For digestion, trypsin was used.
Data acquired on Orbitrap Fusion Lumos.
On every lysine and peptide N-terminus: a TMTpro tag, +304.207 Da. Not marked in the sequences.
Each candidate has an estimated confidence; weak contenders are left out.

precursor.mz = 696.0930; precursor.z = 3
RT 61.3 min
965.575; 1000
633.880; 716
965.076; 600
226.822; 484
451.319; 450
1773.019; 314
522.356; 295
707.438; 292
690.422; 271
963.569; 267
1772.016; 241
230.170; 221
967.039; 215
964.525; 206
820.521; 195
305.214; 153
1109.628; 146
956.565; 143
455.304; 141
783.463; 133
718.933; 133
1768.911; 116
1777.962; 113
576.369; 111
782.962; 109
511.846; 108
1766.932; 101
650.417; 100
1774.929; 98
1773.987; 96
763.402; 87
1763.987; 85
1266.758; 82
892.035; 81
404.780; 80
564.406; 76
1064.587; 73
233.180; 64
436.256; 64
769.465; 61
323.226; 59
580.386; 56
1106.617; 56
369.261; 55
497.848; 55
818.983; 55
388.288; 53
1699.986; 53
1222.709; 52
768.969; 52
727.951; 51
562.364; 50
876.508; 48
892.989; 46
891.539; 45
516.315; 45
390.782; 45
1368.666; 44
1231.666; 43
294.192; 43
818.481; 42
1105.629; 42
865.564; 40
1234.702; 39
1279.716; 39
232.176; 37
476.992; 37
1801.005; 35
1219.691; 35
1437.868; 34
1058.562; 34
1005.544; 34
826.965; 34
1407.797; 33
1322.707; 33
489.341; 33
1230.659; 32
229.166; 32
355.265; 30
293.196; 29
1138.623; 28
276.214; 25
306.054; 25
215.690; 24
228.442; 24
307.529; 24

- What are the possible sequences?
  KATLEDLGQAK
Reliability: high, 99%

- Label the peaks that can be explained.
  305.214: tag ion | 369.261: b1++ | 404.780: b2++ | 451.319: y1 | 455.304: b3++ | 511.846: b4++ | 522.356: y2 | 576.369: b5++ | 633.880: b6++ | 650.417: y3 | 690.422: b7++ | 707.438: y4 | 718.933: b8++ | 782.962: b9++ | 783.463: b9++ 13C | 818.481: b10++ | 818.983: b10++ 13C | 820.521: y5 | 1064.587: y7 | 1266.758: b6

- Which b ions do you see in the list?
  b1, b2, b3, b4, b5, b6, b7, b8, b9 and b10.

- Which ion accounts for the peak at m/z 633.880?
  The ion at m/z 633.880 is b6++, corresponding to the first 6 residues (KATLED), charge 2+.

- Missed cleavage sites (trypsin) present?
  The enzyme failed to cut after K1, giving a count of 1.